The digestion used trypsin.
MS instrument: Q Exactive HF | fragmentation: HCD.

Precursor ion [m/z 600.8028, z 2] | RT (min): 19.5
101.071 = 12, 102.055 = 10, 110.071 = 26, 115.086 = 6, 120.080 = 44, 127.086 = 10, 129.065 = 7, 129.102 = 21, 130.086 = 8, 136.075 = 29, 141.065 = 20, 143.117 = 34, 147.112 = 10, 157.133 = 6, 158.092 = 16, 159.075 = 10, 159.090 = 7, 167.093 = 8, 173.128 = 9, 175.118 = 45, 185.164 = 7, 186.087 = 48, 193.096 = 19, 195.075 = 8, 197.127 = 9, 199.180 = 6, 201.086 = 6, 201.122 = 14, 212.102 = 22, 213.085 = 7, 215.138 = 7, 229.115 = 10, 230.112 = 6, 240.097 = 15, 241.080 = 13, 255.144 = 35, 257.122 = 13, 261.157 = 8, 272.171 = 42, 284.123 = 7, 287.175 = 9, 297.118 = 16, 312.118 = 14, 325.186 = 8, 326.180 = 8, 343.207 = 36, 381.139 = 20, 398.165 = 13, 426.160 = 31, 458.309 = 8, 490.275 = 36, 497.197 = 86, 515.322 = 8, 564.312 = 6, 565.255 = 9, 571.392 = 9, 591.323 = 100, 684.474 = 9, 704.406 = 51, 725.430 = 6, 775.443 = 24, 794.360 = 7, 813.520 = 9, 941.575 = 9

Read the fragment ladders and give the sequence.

For precursor m/z 600.8028 and charge 2+: neutral mass 1199.591 Da.

y ladder from the C-terminus, baseline water + proton = 19.018:
y1 175.118: +156.100 = R
y2 272.171: +97.053 = P
y3 343.207: +71.036 = A
y4 490.275: +147.068 = F
y5 591.323: +101.048 = T
y6 704.406: +113.083 = L/I
y7 775.443: +71.037 = A
Going from the last y ion to the whole peptide (MH+): 425.16 = a gap (residues unknown)

b series, reading in from the N-terminus, initial value a proton (1.007):
b(n) 241.080: +240.073 = a gap (residues unknown)
b(n) 312.118: +71.038 = A
b(n) 426.160: +114.042 = N
b(n) 497.197: +71.037 = A

What the steps support is [gap 240.073]ANALTFAPR; they leave the rest open. L is written for L/I.

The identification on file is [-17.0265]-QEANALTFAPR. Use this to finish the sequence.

[-17.0265]-QE accounts for the 240.073 gap (calc. 240.075).
Total: 1199.593 Da calculated, 1199.591 Da from the precursor.

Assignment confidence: high
Labelled peaks: 101.071 is imm(Q) | 102.055 is imm(E) | 120.080 is imm(F) | 158.092 is y1-NH3 | 175.118 is y1 | 186.087 is internal AN | 197.127 is internal LT-H2O | 201.086 is internal EA | 213.085 is a2 | 215.138 is internal LT | 241.080 is b2 | 255.144 is y2-NH3 | 257.122 is internal ANA | 272.171 is y2 | 284.123 is a3 | 312.118 is b3 | 326.180 is y3-NH3 | 343.207 is y3 | 398.165 is a4 | 426.160 is b4 | 490.275 is y4 | 497.197 is b5 | 591.323 is y5 | 704.406 is y6 | 775.443 is y7